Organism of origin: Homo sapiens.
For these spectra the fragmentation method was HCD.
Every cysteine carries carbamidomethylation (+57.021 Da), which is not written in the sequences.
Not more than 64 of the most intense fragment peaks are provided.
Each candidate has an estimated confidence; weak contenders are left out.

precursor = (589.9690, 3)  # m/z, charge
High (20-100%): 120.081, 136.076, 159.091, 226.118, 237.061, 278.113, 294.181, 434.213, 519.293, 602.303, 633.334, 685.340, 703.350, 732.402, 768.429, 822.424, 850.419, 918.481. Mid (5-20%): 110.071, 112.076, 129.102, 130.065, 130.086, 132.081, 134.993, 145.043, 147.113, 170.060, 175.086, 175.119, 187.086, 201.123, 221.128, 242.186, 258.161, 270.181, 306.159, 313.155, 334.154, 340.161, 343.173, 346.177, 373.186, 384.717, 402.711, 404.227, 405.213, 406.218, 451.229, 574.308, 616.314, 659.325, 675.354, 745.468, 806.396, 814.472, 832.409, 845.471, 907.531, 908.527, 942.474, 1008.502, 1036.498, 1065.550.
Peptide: RNYPATFWVNPQFK
Estimated probability: 0.99
Theoretical neutral mass: 1766.8893 Da | Precursor error: -2.3 ppm | Explained intensity: 74% | Backbone bonds with an ion: 10 of 13 | Protein match: Calpain-1 catalytic subunit (CAPN1, P07384) | Position in protein: 385-398 | Species: Homo sapiens | Neutral mass: 1766.885 Da | Order not shown by the fragments: N2-Y3, P4-A5, P11-Q12
Peak labels: 147.113 = y1, 294.181 = y2, 519.293 = y4, 633.334 = y5, 732.402 = y6, 918.481 = y7, 1065.550 = y8, 806.396 = y13(2+), 434.213 = b3, 602.303 = b5, 703.350 = b6, 850.419 = b7, 1036.498 = b8, 129.102 = y1-18, 130.086 = y1-17, 404.227 = y3-18, 405.213 = y3-17, 451.229 = y7-17(2+), 685.340 = b6-18, 343.173 = b6-18(2+), 832.409 = b7-18, 406.218 = a3, 574.308 = a5, 675.354 = a6, 822.424 = a7, 1008.502 = a8, 226.118 = internal PQ, 278.113 = internal NY, 306.159 = internal FW-28, 334.154 = internal FW, 340.161 = internal NPQ, 373.186 = internal PQF, 120.081 = F immonium, 136.076 = Y immonium, 159.091 = W immonium